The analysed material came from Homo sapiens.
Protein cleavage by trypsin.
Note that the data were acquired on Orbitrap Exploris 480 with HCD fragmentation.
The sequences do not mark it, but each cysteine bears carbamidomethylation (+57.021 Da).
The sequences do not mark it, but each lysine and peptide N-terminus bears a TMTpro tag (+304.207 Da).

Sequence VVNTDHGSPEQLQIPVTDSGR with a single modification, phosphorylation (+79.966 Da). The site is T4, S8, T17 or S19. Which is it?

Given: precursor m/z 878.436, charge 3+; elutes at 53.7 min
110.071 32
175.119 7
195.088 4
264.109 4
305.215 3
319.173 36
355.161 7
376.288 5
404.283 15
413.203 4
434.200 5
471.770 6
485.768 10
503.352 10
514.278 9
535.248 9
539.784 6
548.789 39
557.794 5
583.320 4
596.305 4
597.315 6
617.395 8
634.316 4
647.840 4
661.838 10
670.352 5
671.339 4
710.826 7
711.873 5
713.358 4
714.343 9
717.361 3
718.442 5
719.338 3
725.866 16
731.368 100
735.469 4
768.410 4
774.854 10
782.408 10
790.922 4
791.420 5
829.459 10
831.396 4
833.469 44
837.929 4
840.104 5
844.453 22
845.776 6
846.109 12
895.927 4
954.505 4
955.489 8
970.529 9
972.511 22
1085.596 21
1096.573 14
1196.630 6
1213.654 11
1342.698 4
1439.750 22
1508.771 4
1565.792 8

The modification resides on S8; written in full, VVNTDHGS(ph)PEQLQIPVTDSGR. The ion evidence from b_6++ at 485.768, b_5 at 833.469 and b_6 at 970.529 matches a modified S8 and not a modification on T4. S8, not T17, is consistent with y_7 at 731.368, y_8 at 844.453 and y_9 at 972.511. The assignment to S8 agrees with y_3 at 319.173, y_7 at 731.368 and y_9 at 972.511, while the assignment to S19 does not.

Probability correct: 0.99
Assigned peaks: 731.37 = y_7, 833.47 = b_5, 548.79 = b_8-H3PO4++, 319.17 = y_3, 110.07 = H immonium, 972.51 = y_9, 844.45 = y_8, 1439.75 = y_13, 1085.60 = y_10, 725.87 = b_11-H3PO4++, 404.28 = b_1, 1096.57 = b_8-H3PO4, 846.11 = p-H3PO4+++ 13C, 1213.65 = y_11, 485.77 = b_6++, 774.85 = b_11++, 661.84 = b_10-H3PO4++, 782.41 = b_12-H3PO4++, 503.35 = b_2, 535.25 = y_5, 970.53 = b_6, 514.28 = b_7++, 714.34 = y_7-NH3, 617.40 = b_3, 1565.79 = y_15-H3PO4, 955.49 = y_9-NH3, 355.16 = internal-PEQ, 710.83 = b_10++, 175.12 = y_1, 597.32 = b_9-H3PO4++, 1196.63 = y_11-NH3, 845.78 = p-H3PO4+++, 718.44 = b_4, 434.20 = y_4, 376.29 = a_1, 1508.77 = y_14-H3PO4, 713.36 = y_7-H2O, 1342.70 = y_12, 634.32 = y_6, 596.31 = internal-PEQLQ, 195.09 = internal-HG, 831.40 = b_12++, 954.51 = y_9-H2O, 413.20 = internal-PVTD, 305.22 = whole tag